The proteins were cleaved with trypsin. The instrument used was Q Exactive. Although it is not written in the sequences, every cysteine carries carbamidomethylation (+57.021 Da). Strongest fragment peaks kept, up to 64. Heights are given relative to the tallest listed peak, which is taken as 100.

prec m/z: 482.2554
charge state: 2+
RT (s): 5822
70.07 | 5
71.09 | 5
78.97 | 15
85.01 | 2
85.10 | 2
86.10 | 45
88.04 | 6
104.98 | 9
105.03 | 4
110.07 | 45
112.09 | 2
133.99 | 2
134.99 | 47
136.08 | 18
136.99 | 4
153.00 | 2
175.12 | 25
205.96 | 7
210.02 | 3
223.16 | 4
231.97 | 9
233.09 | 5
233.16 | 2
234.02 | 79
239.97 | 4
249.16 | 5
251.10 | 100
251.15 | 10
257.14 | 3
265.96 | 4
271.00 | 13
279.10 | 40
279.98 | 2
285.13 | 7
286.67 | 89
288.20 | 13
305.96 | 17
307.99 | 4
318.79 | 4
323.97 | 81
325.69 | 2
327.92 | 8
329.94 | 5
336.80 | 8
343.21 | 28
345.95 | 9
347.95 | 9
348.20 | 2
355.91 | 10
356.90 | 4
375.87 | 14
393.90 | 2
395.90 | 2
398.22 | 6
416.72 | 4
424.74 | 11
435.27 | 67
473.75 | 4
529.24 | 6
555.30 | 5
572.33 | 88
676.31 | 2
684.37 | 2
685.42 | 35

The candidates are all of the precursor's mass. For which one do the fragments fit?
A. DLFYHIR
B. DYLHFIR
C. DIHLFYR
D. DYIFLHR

Answer: B (DYLHFIR). Matched fragment ions of the b and y series: 4 for A, 11 for B, 2 for C and 7 for D.

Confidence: confident, 99%
Fragment matches: 251.10: a2, 286.67: y4 2+, 572.33: y4, 435.27: y3, 86.10: L/I immonium, 110.07: H immonium, 279.10: b2, 685.42: y5, 343.21: y5 2+, 175.12: y1, 136.08: Y immonium, 288.20: y2, 424.74: y6 2+, 251.15: int(LH), 285.13: int(HF), 529.24: b4, 88.04: a1, 398.22: int(LHF), 555.30: y4-NH3, 223.16: int(LH-CO), 473.75: parent-NH3 2+, 257.14: int(HF-CO), 676.31: b5, 112.09: R-NH3 immonium